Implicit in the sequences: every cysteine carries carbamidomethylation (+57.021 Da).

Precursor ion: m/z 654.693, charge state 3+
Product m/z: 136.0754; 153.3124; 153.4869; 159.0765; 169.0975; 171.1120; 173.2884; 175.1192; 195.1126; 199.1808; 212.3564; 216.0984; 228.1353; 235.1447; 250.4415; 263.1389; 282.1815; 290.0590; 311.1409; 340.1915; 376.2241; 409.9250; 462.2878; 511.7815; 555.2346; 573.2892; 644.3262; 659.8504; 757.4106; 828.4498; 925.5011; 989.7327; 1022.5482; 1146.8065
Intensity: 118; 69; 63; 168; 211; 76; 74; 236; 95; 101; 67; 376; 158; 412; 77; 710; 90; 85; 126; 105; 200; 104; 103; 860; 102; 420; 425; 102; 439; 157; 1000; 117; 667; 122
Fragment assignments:
159.08 b(2)
169.10 PA internal
171.11 GL internal
175.12 y(1)
195.11 PP internal
216.10 b(3)
228.14 GGL internal
282.18 PAL internal
511.78 y(10)²⁺
573.29 y(5)
644.33 y(6)
757.41 y(7)
828.45 y(8)
925.50 y(9)
1022.55 y(10)
Peptide call: TGGLGDVLGGLPPALAGFGHR, 90%
PTMs: none
Matched intensity: 65%
Bonds covered: 9 of 20
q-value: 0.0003
Measured neutral mass: 1961.057 Da

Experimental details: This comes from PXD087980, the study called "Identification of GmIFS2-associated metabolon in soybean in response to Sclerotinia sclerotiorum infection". Material from Glycine max was analysed. Experimental condition: strain: Williams 82; material: stem; genotype: GmIFS2-YFP transgenic; treatment: Sclerotinia sclerotiorum infection; extract: anti-GFP co-immunoprecipitation. Proteolytic enzyme: trypsin. Source instrument: Q Exactive.